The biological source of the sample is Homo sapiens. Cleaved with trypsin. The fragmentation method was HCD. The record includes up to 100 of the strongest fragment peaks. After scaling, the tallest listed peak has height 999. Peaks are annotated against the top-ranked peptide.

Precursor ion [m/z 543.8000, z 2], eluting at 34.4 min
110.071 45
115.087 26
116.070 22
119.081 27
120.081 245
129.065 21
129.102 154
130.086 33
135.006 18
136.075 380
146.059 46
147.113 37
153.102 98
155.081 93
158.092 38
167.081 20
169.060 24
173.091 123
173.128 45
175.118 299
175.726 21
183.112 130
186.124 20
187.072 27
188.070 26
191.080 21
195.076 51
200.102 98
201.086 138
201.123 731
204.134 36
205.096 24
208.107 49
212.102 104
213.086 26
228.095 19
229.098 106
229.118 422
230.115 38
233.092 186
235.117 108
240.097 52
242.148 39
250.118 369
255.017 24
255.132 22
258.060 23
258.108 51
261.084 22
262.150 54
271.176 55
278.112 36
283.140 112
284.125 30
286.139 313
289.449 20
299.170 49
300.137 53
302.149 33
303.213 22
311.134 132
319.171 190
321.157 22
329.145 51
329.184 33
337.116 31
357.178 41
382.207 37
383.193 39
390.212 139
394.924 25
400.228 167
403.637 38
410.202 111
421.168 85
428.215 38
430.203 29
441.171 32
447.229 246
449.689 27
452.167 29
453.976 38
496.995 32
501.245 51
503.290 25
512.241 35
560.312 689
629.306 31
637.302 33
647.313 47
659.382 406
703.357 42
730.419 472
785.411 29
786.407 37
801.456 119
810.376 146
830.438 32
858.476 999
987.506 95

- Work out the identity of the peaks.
  175.118 = y(1) +R, 262.150 = y(2) +S, 319.171 = y(3) +G, 447.229 = y(4) +Q, 560.312 = y(5) +L, 659.382 = y(6) +V, 730.419 = y(7) +A, 801.456 = y(8) +A, 858.476 = y(9) +G, 229.118 = b(2) +VE, 286.139 = b(3) +G, 357.178 = b(4) +A, 428.215 = b(5) +A, 158.092 = y(1)-NH3, 430.203 = y(4)-NH3, 410.202 = b(5)-H2O, 201.123 = a(2), 329.184 = a(4), 129.065 = GA internal, 169.060 = EG-H2O internal, 187.072 = EG internal, 200.102 = GAA internal, 240.097 = EGA-H2O internal, 242.148 = LQ internal, 258.108 = EGA internal, 299.170 = LQG internal, 329.145 = EGAA internal

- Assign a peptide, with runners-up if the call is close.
  VEGAAVLQGSR (90%)

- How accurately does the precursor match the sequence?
  With a calculated m/z of 543.7987, the error comes to +2.3 ppm.

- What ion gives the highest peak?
  The signal at m/z 858.476 corresponds to y(9), namely the last 9 residues (GAAVLQGSR), charge 1+.

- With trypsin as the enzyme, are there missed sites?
  No site was missed.